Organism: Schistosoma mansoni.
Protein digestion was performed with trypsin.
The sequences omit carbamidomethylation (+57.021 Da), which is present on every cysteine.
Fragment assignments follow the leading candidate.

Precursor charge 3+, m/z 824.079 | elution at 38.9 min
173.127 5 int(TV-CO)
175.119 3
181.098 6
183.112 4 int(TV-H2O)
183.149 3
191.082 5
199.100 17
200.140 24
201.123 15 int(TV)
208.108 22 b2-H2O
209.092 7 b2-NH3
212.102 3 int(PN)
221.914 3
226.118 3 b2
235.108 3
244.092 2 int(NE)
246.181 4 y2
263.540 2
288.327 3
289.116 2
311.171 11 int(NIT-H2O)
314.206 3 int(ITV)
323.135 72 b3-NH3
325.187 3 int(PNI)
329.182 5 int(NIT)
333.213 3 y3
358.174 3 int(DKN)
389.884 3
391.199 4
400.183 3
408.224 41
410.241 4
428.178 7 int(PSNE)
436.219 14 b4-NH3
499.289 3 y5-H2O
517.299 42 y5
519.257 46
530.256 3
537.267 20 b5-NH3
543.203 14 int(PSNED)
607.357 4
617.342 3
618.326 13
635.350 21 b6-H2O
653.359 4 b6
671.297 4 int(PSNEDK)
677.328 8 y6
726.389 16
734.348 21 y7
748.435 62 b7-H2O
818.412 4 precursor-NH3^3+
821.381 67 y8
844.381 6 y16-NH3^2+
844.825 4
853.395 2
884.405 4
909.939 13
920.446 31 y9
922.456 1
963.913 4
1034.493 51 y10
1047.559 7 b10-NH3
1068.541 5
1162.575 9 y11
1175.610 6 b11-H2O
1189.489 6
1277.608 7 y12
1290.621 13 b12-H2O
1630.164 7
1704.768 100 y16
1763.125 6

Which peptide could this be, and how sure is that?
QPNITVLPSNEDKNVSGCPSSVK (confidence 99%)

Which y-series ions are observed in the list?
y2, y3, y5, y6, y7, y8, y9, y10, y11, y12 and y16.

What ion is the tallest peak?
Ion: y16. m/z: 1704.768. Corresponds to the last 16 residues (PSNEDKNVSGCPSSVK), charge 1+.

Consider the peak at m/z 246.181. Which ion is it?
Peak at m/z 246.181, assigned y2: the last 2 residues (VK), charge 1+.

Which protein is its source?
Nuclear movement protein related (A0A3Q0KLF0), residues 94 to 116.